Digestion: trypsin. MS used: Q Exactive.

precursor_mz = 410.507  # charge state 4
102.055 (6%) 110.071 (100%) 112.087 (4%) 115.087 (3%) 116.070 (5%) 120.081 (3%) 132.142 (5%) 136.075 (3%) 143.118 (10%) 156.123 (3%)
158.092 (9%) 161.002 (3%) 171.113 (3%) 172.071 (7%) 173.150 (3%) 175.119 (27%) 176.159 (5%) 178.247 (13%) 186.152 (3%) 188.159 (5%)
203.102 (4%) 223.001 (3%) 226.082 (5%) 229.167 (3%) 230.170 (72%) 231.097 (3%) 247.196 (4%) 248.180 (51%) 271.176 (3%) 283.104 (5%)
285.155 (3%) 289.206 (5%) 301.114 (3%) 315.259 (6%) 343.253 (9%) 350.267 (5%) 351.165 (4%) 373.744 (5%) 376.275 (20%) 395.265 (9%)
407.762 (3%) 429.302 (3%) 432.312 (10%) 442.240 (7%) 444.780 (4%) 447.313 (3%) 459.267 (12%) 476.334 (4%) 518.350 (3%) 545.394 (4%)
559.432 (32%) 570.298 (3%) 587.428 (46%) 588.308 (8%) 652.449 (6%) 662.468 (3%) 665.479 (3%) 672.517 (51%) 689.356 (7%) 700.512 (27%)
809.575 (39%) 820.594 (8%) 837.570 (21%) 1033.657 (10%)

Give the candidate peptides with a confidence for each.
[+229.1629]-K[+229.1629]IHLTENGIR, 0.99

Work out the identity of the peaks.
102.055 imm E
110.071 imm H
112.087 imm R-NH3
143.118 internal GI-CO
158.092 y1-NH3
171.113 internal GI
172.071 internal NG
175.119 y1
203.102 internal TE-CO
230.170 cleaved tag
231.097 internal TE
271.176 y2-NH3
283.104 internal ENG-H2O
285.155 internal NGI
301.114 internal ENG
442.240 y4-NH3
459.267 y4
559.432 a1
570.298 y5-H2O
587.428 b1
588.308 y5
672.517 a2
689.356 y6
700.512 b2
809.575 a3
837.570 b3

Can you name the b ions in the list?
b1, b2 and b3.